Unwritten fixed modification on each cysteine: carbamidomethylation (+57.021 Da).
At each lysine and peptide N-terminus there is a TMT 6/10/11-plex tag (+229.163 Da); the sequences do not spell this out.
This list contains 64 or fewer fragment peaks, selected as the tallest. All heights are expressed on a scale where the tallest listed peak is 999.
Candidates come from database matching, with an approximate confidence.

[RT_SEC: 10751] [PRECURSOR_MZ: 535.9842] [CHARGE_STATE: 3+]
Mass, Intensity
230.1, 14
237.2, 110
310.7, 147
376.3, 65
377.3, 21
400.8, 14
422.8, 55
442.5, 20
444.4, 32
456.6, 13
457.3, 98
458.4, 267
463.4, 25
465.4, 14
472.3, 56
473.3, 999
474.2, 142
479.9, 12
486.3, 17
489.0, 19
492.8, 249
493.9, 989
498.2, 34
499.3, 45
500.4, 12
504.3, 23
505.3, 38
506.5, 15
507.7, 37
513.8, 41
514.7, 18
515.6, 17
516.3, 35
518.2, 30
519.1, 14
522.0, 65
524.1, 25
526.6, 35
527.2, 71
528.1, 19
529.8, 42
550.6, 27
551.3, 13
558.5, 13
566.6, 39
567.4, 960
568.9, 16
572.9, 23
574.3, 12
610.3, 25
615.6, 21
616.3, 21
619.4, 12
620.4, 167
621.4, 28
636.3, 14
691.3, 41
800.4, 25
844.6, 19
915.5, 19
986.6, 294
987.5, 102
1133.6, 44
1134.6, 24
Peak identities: y2^2 = 237.2, y3^2 = 310.7, y1 = 376.3, y1+i = 377.3, b5^2 = 422.8, b6^2 = 458.4, y2 = 473.3, y2+i = 474.2, b7^2 = 493.9, b8^2 = 567.4, y3 = 620.4, y3+i = 621.4, y4 = 691.3, b6 = 915.5, b7 = 986.6, b7+i = 987.5, b8 = 1133.6, b8+i = 1134.6
Top candidate: LVLCEAAFPK (prob. 99%)
Mods: only the fixed ones
Formula: C69[13C]8H126N14[15N]2O18S
Precursor error: -3.6 ppm
Share of listed intensity explained: 75%
Organism: Rattus norvegicus
Measured neutral mass: 1604.931 Da

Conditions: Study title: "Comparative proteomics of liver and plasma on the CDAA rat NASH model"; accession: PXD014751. This one is from Rattus norvegicus. Conditions of this sample: strain: Han Wistar (RjHan:WI); time: 12 weeks on diet; diet: CDAA and CSAA animals mixed in one TMT plex. Cleaved with trypsin. Fragmentation by CID; spectra measured on Orbitrap Fusion Lumos. Fragment m/z values are accurate only to about 0.5.